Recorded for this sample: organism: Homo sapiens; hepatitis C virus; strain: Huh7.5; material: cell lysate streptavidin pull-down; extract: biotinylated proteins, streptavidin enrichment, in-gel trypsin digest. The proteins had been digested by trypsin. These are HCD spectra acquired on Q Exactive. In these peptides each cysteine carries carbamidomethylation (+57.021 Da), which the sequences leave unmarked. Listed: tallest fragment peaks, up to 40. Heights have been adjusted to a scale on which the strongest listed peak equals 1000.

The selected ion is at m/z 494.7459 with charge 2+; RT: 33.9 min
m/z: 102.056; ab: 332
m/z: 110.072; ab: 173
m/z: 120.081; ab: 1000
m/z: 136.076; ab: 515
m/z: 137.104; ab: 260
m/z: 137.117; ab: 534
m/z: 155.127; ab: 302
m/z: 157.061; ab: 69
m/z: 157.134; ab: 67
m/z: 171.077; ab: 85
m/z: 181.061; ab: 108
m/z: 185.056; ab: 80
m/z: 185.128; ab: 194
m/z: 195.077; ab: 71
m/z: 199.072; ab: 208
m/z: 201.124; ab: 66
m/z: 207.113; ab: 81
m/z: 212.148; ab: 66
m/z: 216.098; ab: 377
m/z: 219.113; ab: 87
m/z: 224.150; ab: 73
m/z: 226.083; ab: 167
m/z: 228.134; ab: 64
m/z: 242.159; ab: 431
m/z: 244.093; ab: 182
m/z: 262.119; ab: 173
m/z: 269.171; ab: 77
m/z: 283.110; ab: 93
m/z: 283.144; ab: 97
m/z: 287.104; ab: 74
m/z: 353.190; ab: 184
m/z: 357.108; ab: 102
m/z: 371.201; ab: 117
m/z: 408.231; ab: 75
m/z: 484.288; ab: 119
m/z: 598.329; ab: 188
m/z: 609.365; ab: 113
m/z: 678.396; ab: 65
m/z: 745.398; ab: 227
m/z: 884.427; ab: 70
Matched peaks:
mz,ion
120.08,immonium F
137.12,y1-H2O+
242.16,y2+
216.10,a2+
102.06,immonium E
155.13,y1+
745.40,y6+
598.33,y5+
353.19,y3-H2O+
244.09,b2+
262.12,internal FN
226.08,b2-H2O+
484.29,y4+
371.20,y3+
224.15,y2-H2O+
228.13,internal NL
Interpretation: NEFNLESK(+8)
Assignment confidence: 99%
Modified residues: a heavy SILAC label on K8 | Monoisotopic mass: 987.4753 Da | Precursor mass error: +2.0 ppm | Explained intensity: 61% | Bond coverage: 6 of 7 | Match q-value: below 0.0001 | Neutral mass: 987.477 Da | Order not fixed by the main ion series: N1-E2